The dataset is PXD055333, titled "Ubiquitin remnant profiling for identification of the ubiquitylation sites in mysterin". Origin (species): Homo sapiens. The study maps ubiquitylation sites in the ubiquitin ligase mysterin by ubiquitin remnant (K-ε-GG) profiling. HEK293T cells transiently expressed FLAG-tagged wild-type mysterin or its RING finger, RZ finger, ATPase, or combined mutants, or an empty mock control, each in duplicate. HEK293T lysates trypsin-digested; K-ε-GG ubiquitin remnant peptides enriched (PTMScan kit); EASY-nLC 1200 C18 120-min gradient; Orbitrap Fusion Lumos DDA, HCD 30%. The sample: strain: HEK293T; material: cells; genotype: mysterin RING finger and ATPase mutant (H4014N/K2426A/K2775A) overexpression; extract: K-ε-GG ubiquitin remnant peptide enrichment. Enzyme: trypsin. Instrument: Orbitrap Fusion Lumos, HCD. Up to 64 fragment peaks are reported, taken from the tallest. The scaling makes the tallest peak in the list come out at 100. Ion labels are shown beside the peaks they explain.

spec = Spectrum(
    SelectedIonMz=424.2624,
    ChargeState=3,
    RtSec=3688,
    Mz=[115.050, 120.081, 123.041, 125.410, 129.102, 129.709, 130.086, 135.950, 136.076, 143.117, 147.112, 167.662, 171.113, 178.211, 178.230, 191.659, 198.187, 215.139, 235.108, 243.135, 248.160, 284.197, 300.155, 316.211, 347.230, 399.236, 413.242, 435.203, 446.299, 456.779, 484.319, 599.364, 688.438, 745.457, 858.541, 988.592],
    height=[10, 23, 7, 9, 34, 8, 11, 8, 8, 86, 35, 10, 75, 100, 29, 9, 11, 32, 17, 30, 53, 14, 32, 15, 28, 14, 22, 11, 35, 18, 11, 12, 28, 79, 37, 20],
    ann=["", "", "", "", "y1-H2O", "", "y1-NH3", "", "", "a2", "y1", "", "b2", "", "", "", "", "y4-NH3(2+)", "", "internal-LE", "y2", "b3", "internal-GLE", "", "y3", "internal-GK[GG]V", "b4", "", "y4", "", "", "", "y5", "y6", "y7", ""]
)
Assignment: LGLELGK[GG]VVTK
Posterior probability: 99%
Modified residues: a diglycine remnant of ubiquitin on K7
Elemental formula: C57H103N15O17
Calculated monoisotopic mass: 1269.7656 Da
Precursor mass error: -0.2 ppm
Matched intensity: 66%
Bond coverage: 9 of 10
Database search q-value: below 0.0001